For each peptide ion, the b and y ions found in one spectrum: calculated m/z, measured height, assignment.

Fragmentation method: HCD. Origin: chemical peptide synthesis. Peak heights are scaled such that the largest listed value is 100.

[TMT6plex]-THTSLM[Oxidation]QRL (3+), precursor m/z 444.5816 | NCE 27
132.10 Th, 9 <y1>
234.64 Th, 44 <b2++>
285.17 Th, 56 <b3++>
328.68 Th, 35 <b4++>
331.22 Th, 8 <b1>
338.69 Th, 13 <y5++>
416.26 Th, 30 <y3>
432.73 Th, 25 <y7++>
458.74 Th, 9 <b6++>
468.28 Th, 100 <b2>
563.30 Th, 70 <y4>
569.32 Th, 11 <b3>
676.38 Th, 43 <y5>
763.41 Th, 59 <y6>
864.46 Th, 8 <y7>

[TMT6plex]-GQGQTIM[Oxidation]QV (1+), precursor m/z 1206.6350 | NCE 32
246.14 Th, 3 <y2>
287.19 Th, 9 <b1>
393.18 Th, 6 <y3>
415.25 Th, 30 <b2>
472.27 Th, 22 <b3>
600.33 Th, 60 <b4>
701.38 Th, 97 <b5>
814.46 Th, 100 <b6>
961.50 Th, 15 <b7>
1089.56 Th, 11 <b8>

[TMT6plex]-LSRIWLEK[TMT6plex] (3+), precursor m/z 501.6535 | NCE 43
293.70 Th, 79 <b3++>
343.25 Th, 39 <b1>
350.24 Th, 6 <b4++>
376.28 Th, 89 <y1>
430.29 Th, 20 <b2>
443.28 Th, 10 <b5++>
499.82 Th, 8 <b6++>
505.32 Th, 100 <y2>
537.34 Th, 2 <y6++>
564.34 Th, 14 <b7++>
580.85 Th, 10 <y7++>
586.39 Th, 6 <b3>
618.40 Th, 61 <y3>
699.47 Th, 1 <b4>
804.48 Th, 25 <y4>
885.55 Th, 2 <b5>
917.57 Th, 8 <y5>
998.63 Th, 2 <b6>
1127.68 Th, 2 <b7>

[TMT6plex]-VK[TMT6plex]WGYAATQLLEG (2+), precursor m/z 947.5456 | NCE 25
205.08 Th, 2 <y2>
318.17 Th, 4 <y3>
329.24 Th, 3 <b1>
431.25 Th, 2 <y4>
559.31 Th, 2 <y5>
582.35 Th, 3 <b6++>
617.87 Th, 8 <b7++>
660.36 Th, 2 <y6>
668.39 Th, 9 <b8++>
686.50 Th, 4 <b2>
732.42 Th, 55 <b9++>
788.97 Th, 100 <b10++>
845.51 Th, 74 <b11++>
872.58 Th, 3 <b3>
910.03 Th, 76 <b12++>
1163.70 Th, 3 <b6>
1234.73 Th, 5 <b7>
1335.78 Th, 4 <b8>
1463.84 Th, 2 <b9>

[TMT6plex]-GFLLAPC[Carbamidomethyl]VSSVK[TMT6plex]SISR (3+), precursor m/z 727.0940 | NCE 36
175.12 Th, 43 <y1>
262.15 Th, 5 <y2>
287.19 Th, 13 <b1>
434.26 Th, 28 <b2>
459.80 Th, 8 <y6++>
462.27 Th, 9 <y4>
503.32 Th, 9 <y7++>
546.83 Th, 9 <y8++>
547.34 Th, 61 <b3>
596.37 Th, 10 <y9++>
660.43 Th, 66 <b4>
724.91 Th, 74 <y11++>
731.47 Th, 100 <b5>
760.43 Th, 34 <y12++>
816.97 Th, 18 <y13++>
819.52 Th, 10 <y5>
859.51 Th, 7 <b12++>
873.51 Th, 10 <y14++>
903.02 Th, 15 <b13++>
947.05 Th, 6 <y15++>
988.55 Th, 15 <b7>
1003.08 Th, 24 <b15++>
1005.63 Th, 11 <y7>
1092.66 Th, 24 <y8>
1174.65 Th, 6 <b9>
1191.73 Th, 10 <y9>
1448.81 Th, 43 <y11>
1519.85 Th, 10 <y12>

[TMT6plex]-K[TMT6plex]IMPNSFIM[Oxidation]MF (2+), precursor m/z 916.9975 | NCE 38
166.09 Th, 4 <y1>
297.13 Th, 5 <y2>
444.16 Th, 5 <y3>
521.83 Th, 33 <b5++>
565.34 Th, 100 <b6++>
587.43 Th, 30 <b1>
638.88 Th, 87 <b7++>
695.42 Th, 36 <b8++>
700.51 Th, 19 <b2>
768.94 Th, 5 <b9++>
831.55 Th, 33 <b3>
1042.65 Th, 8 <b5>
1129.68 Th, 10 <b6>
1276.75 Th, 13 <b7>
1389.83 Th, 4 <b8>

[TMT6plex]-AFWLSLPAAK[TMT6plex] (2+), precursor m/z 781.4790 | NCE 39
301.21 Th, 34 <b1>
376.28 Th, 22 <y1>
447.31 Th, 16 <y2>
448.28 Th, 41 <b2>
518.35 Th, 5 <y3>
615.40 Th, 100 <y4>
634.36 Th, 35 <b3>
728.49 Th, 13 <y5>
747.44 Th, 24 <b4>
815.52 Th, 23 <y6>
834.47 Th, 33 <b5>
928.60 Th, 11 <y7>
947.56 Th, 14 <b6>
1114.68 Th, 5 <y8>
1115.65 Th, 4 <b8>
1186.68 Th, 2 <b9>
1261.75 Th, 3 <y9>

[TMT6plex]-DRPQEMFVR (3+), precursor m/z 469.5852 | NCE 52
175.12 Th, 100 <y1>
251.15 Th, 7 <b2++>
274.19 Th, 13 <y2>
299.68 Th, 4 <b3++>
345.20 Th, 49 <b1>
363.71 Th, 13 <b4++>
421.26 Th, 13 <y3>
428.23 Th, 17 <b5++>
501.30 Th, 5 <b2>
552.30 Th, 13 <y4>
809.40 Th, 4 <y6>
855.45 Th, 5 <b5>
906.45 Th, 6 <y7>

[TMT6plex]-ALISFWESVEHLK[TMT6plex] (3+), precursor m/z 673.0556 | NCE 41
245.18 Th, 1 <y2++>
301.21 Th, 30 <b1>
313.71 Th, 25 <y3++>
376.28 Th, 100 <y1>
378.23 Th, 3 <y4++>
414.29 Th, 46 <b2>
427.77 Th, 2 <y5++>
471.28 Th, 4 <y6++>
489.36 Th, 97 <y2>
527.38 Th, 50 <b3>
614.41 Th, 69 <b4>
626.42 Th, 41 <y3>
755.46 Th, 25 <y4>
761.48 Th, 69 <b5>
854.53 Th, 7 <y5>
941.56 Th, 10 <y6>
947.56 Th, 20 <b6>
1070.60 Th, 6 <y7>
1076.60 Th, 13 <b7>
1163.63 Th, 9 <b8>
1256.68 Th, 2 <y8>
1262.70 Th, 2 <b9>
1391.74 Th, 3 <b10>

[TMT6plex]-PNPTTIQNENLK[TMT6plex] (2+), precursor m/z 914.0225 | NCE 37
376.28 Th, 100 <y1>
441.27 Th, 69 <b2>
489.36 Th, 25 <y2>
538.32 Th, 6 <b3>
603.40 Th, 28 <y3>
639.37 Th, 17 <b4>
732.45 Th, 17 <y4>
740.41 Th, 36 <b5>
846.49 Th, 19 <y5>
853.50 Th, 28 <b6>
974.55 Th, 22 <y6>
981.56 Th, 14 <b7>
1087.63 Th, 11 <y7>
1095.60 Th, 6 <b8>
1188.68 Th, 8 <y8>
1224.64 Th, 6 <b9>
1338.69 Th, 6 <b10>
1386.78 Th, 17 <y10>